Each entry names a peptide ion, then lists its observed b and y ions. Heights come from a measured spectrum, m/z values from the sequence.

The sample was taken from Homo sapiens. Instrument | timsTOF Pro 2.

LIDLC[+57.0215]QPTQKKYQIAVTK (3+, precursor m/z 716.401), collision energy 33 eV
1017.5563: I = 28 (y17 2+), 1001.0455: I = 16 (b17 2+), 961.0142: I = 55 (y16 2+), 950.5670: I = 15 (y8), 903.5007: I = 100 (y15 2+), 846.9587: I = 15 (y14 2+), 702.9141: I = 50 (y12 2+), 659.4086: I = 12 (y6), 615.3171: I = 70 (b5), 531.3501: I = 15 (y5),
342.2024: I = 79 (b3), 227.1754: I = 35 (b2)

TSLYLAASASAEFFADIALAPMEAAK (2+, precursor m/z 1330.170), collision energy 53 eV
1623.8087: I = 39 (y15), 1530.7474: I = 43 (b15), 1494.7661: I = 19 (y14), 1014.5652: I = 67 (y10), 965.4938: I = 83 (b10), 901.4811: I = 43 (y9), 830.4440: I = 100 (y8), 720.3926: I = 80 (b7), 717.3600: I = 19 (y7), 646.3229: I = 83 (y6)

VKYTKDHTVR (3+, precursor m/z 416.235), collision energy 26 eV
1019.5269: I = 28 (y8), 856.4636: I = 5 (y7), 755.4159: I = 15 (y6), 627.3209: I = 100 (y5), 574.3146: I = 17 (y9 2+), 512.2939: I = 83 (y4), 510.2671: I = 31 (y8 2+), 428.7354: I = 48 (y7 2+), 391.2340: I = 29 (b3), 378.2116: I = 34 (y6 2+),
375.2350: I = 26 (y3), 314.1641: I = 31 (y5 2+), 256.6506: I = 16 (y4 2+), 228.1707: I = 6 (b2)

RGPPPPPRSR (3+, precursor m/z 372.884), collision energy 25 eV
806.4631: I = 17 (y7), 709.4104: I = 9 (y6), 699.3937: I = 53 (b7), 612.3576: I = 37 (y5), 515.3049: I = 73 (y4), 452.2616: I = 8 (y8 2+), 418.2521: I = 55 (y3), 408.2354: I = 41 (b4), 403.7352: I = 50 (y7 2+), 355.2088: I = 45 (y6 2+),
311.1826: I = 35 (b3), 306.6824: I = 38 (y5 2+), 262.1510: I = 8 (y2), 253.1477: I = 100 (b5 2+)

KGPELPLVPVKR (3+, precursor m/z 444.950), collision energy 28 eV
808.5403: I = 10 (y7), 735.4399: I = 27 (b7), 711.4875: I = 4 (y6), 622.3559: I = 10 (b6), 602.8743: I = 7 (y11 2+), 598.4035: I = 5 (y5), 525.3031: I = 45 (b5), 499.3351: I = 100 (y4), 466.2842: I = 5 (b9 2+), 412.2191: I = 24 (b4),
402.2823: I = 37 (y3), 311.6816: I = 11 (b6 2+), 303.2139: I = 11 (y2), 250.1712: I = 6 (y4 2+)